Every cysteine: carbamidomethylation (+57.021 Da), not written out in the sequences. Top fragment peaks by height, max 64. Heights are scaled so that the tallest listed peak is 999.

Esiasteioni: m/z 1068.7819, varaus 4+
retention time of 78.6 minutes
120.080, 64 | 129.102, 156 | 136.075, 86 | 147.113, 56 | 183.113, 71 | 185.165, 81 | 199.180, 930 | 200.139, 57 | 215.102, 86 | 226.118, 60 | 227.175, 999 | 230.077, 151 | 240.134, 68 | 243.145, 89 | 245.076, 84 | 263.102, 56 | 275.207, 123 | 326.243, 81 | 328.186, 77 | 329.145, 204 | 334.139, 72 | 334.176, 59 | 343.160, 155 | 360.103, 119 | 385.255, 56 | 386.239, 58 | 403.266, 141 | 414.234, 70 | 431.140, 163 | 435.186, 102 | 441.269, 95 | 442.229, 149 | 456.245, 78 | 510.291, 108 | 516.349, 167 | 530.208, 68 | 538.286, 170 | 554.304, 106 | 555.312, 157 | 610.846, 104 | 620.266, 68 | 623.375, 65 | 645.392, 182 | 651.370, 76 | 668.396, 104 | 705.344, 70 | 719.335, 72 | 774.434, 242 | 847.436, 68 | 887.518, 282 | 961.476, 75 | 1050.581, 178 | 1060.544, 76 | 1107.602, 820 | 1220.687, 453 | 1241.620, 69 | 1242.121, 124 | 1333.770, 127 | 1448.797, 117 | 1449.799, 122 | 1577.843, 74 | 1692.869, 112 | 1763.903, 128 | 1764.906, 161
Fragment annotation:
| m/z | ion |
|---|---|
| 120.08 | imm. F |
| 129.10 | y1-H2O |
| 136.08 | imm. Y |
| 147.11 | y1 |
| 199.18 | a2 |
| 215.10 | internal VD |
| 227.18 | b2 |
| 230.08 | internal DN |
| 243.15 | internal NK |
| 245.08 | internal DE |
| 263.10 | internal FD |
| 275.21 | y2 |
| 326.24 | b3 |
| 328.19 | internal LVD |
| 329.15 | internal VDN |
| 334.14 | internal AFD |
| 334.18 | internal LGY |
| 343.16 | internal DNL |
| 360.10 | internal DED |
| 385.26 | y3-H2O |
| 386.24 | y3-NH3 |
| 403.27 | y3 |
| 431.14 | internal ADED |
| 435.19 | internal TAFD |
| 441.27 | b4 |
| 442.23 | internal LVDN |
| 516.35 | y4 |
| 538.29 | b5-NH3 |
| 554.30 | y9 2+ |
| 555.31 | b5 |
| 610.85 | y10 2+ |
| 645.39 | y5 |
| 651.37 | b6-NH3 |
| 668.40 | b6 |
| 774.43 | y6 |
| 887.52 | y7 |
| 1050.58 | y8 |
| 1107.60 | y9 |
| 1220.69 | y10 |
| 1241.62 | y22 2+ |
| 1242.12 | y22 2+ 13C |
| 1333.77 | y11 |
| 1448.80 | y12 |
| 1449.80 | y12 13C |
| 1577.84 | y13 |
| 1692.87 | y14 |
| 1763.90 | y15 |
| 1764.91 | y15 13C |
Sequences that fit:
1. ILVDNLCDMEM[Oxidation]VNKVGQTAFDVADEDILGYLEELQKK (prob. 50%)
2. ILVDNLCDM[Oxidation]EMVNKVGQTAFDVADEDILGYLEELQKK (prob. 50%)
Source protein: Protein phosphatase 1 regulatory subunit 12A (PPP1R12A, O14974)
Species: Homo sapiens
Neutral mass: 4271.098 Da

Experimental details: The analysed material came from Homo sapiens. Sample details: clinical group: histologically normal; time: fetal; material: testis; extract: basic reversed-phase peptide fractionation; method: basic reversed-phase fractionation, LTQ Orbitrap Elite; fraction: 21. Digestion protease: trypsin. Ions fragmented via HCD.